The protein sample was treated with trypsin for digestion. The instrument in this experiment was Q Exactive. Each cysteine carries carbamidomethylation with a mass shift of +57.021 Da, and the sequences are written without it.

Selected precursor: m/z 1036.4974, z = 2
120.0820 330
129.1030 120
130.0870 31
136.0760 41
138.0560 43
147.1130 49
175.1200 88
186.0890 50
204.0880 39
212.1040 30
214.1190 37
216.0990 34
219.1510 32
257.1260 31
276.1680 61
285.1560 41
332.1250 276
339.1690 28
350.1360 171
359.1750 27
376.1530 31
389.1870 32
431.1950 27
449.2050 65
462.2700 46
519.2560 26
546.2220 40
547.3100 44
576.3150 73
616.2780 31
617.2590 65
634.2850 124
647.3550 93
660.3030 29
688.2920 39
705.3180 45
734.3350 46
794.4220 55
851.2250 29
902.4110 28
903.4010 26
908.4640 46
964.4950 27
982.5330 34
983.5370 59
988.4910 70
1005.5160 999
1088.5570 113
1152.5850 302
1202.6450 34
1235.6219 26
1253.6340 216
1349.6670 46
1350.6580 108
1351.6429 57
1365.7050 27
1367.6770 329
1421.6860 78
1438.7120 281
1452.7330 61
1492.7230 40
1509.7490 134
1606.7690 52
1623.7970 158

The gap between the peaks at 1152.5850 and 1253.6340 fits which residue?
gap=101.0490; residue=threonine (T); residue mass=101.0477

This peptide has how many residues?
The peptide is 19 residues long.

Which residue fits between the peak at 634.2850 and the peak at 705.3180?
Observed 71.0330, residue mass 71.0371, matched to alanine (A).

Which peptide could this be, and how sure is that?
DSFVNAANTFPNFANSVTR - 0.99

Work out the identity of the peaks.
[(1005.52, "y9"), (120.08, "immonium F"), (1367.68, "y12"), (1152.59, "y10"), (1438.71, "y13"), (332.13, "b3-H2O"), (1253.63, "y11"), (350.14, "b3"), (1623.80, "y15"), (1509.75, "y14"), (634.29, "b6"), (1350.66, "y12-NH3"), (647.36, "y6"), (175.12, "y1"), (1421.69, "y13-NH3"), (576.32, "y5"), (988.49, "y9-NH3"), (449.21, "b4"), (617.26, "b6-NH3"), (276.17, "y2"), (794.42, "y7"), (1606.77, "y15-NH3"), (186.09, "internal-NA"), (1349.67, "y12-H2O"), (908.46, "y8"), (462.27, "y4"), (705.32, "b7"), (285.16, "internal-VNA"), (546.22, "b5-NH3"), (1492.72, "y14-NH3"), (688.29, "b7-NH3"), (214.12, "internal-VN"), (216.10, "internal-NT"), (257.13, "internal-NAA"), (616.28, "b6-H2O"), (212.10, "internal-PN"), (902.41, "b9-H2O"), (359.18, "internal-FPN"), (431.20, "b4-H2O"), (1235.62, "y11-H2O")]

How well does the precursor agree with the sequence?
Theory gives m/z 1036.4952; the error is then +2.1 ppm.

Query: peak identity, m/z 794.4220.
mz=794.4220; ion=y7; description=the last 7 residues (FANSVTR), charge 1+